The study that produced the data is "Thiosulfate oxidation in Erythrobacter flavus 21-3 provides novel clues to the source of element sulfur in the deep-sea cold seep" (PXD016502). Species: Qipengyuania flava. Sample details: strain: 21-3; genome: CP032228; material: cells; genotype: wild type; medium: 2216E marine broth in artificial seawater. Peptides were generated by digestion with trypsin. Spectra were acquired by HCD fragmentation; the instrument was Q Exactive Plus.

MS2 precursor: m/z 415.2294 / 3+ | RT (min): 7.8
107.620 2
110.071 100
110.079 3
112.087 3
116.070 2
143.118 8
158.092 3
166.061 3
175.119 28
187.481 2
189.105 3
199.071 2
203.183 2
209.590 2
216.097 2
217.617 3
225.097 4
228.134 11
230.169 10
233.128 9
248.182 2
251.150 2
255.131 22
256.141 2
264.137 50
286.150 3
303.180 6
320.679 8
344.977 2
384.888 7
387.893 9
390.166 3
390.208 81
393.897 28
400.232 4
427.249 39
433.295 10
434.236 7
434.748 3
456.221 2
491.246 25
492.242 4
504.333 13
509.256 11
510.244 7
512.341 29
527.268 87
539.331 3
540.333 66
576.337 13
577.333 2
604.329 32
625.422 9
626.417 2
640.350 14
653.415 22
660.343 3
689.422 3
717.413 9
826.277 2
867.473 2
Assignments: y1 175.119, y2 303.180, y3 390.208, y4 527.268, y4^2 264.137, y5 640.350, y5^2 320.679, y8 867.473, y8^2 434.236, b3 491.246, b4 604.329, b5 717.413, y1-NH3 158.092, y2-NH3 286.150, y4-H2O 509.256, y4-NH3 510.244, y4-H2O^2 255.131, b3-CH4SO 427.249, b4-CH4SO 540.333, b5-CH4SO 653.415, a4 576.337, a5 689.422, precursor-CH4SO^3 393.897, internal SQ 216.097, internal HS 225.097, internal GGL 228.134, internal IH 251.150, imm. H 110.071, imm. R-NH3 112.087, whole tag 230.169
Rank 1: [+229.1629]-M[+15.9949]GGLIHSQR - 0.99
Mods: a TMT 6/10/11-plex tag on the N-terminus and oxidation on M1; Molecular formula: C49[13C]4H91N16[15N]O15S; Monoisotopic mass: 1242.6706 Da; Observed mass: 1242.666 Da; Residues the ladder does not order: none